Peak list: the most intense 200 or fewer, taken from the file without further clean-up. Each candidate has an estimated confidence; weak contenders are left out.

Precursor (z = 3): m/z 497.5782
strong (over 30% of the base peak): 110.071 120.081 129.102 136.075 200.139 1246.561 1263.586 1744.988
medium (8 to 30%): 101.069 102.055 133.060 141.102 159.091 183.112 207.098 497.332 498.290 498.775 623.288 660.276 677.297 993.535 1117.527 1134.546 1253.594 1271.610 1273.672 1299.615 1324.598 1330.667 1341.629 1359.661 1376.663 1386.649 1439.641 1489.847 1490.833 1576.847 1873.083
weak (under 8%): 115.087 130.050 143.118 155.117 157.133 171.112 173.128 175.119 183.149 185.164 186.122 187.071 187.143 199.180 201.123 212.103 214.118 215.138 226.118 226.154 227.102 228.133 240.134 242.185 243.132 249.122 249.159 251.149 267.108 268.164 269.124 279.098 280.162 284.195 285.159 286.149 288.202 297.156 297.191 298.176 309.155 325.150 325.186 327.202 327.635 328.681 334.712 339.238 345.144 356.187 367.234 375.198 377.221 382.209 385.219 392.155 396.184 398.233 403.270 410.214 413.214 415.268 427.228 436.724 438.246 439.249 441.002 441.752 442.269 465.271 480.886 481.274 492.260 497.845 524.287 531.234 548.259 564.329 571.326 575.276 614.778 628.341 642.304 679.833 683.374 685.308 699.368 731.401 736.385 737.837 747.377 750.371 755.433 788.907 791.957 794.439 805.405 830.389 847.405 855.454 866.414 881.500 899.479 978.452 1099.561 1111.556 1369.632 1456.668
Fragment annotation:
133.060,y1
392.155,y4
548.259,y5
677.297,y6
847.405,y8
978.452,y9
1134.546,y10
1263.586,y11
1376.663,y12
228.133,b2
1099.561,b9
679.833,b12++
187.071,y2-NH3
531.234,y5-NH3
660.276,y6-NH3
830.389,y8-NH3
1117.527,y10-NH3
1246.561,y11-NH3
623.288,y11-H2O++
1341.629,b12-NH3
200.139,a2
102.055,imm. E
Candidates:
* NLERMGLERMGAN [99%]
Formula: C59H103N21O20S2
Matched intensity: 31%
Bond coverage: 9 of 12
Protein's organism: Mus musculus

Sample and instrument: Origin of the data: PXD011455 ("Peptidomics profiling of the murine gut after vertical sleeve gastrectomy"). The sample was prepared from Mus musculus. The sample: extract: 80% acetonitrile supernatant, HLB solid phase extraction, reduced and alkylated peptides. Undigested sample; no protease applied. Instrument = Q Exactive.